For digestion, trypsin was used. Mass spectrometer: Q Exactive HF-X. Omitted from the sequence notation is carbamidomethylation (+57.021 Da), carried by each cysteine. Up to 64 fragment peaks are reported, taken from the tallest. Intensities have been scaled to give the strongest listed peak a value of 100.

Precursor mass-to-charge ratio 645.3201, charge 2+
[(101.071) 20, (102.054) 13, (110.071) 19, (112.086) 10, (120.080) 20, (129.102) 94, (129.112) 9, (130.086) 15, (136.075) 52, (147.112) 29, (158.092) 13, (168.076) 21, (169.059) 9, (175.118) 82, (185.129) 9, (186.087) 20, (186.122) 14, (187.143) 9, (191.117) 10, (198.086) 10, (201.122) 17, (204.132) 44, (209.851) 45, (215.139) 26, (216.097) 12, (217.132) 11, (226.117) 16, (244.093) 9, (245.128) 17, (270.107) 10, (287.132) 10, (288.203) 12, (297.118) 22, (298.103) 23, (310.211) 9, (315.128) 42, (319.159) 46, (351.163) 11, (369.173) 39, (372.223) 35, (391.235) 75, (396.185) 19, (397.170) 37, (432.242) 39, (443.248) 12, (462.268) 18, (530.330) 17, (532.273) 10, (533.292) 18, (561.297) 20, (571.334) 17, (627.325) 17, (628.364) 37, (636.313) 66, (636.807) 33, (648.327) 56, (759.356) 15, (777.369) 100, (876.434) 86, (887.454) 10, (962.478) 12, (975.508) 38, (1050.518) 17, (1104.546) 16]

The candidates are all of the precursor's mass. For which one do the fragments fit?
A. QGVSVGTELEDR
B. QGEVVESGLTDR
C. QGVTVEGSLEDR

QGEVVESGLTDR, labeled B. In terms of matched b and y ions, the counts are 4 for A, 9 for B and 4 for C.

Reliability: 99%
Peak identities:
777.369	y7
876.434	y8
175.118	y1
636.313	precursor-H2O^2
648.327	y6
315.128	b3
975.508	y9
397.170	b4-NH3
636.807	precursor-NH3^2
215.139	int. LT
298.103	b3-NH3
297.118	b3-H2O
168.076	b2-H2O
186.087	b2
101.071	a1
561.297	y5
396.185	b4-H2O
1104.546	y10
759.356	y7-H2O
102.054	imm E
158.092	a2
112.086	imm R-NH3
287.132	a3
187.143	int. LT-CO
169.059	b2-NH3
129.112	imm R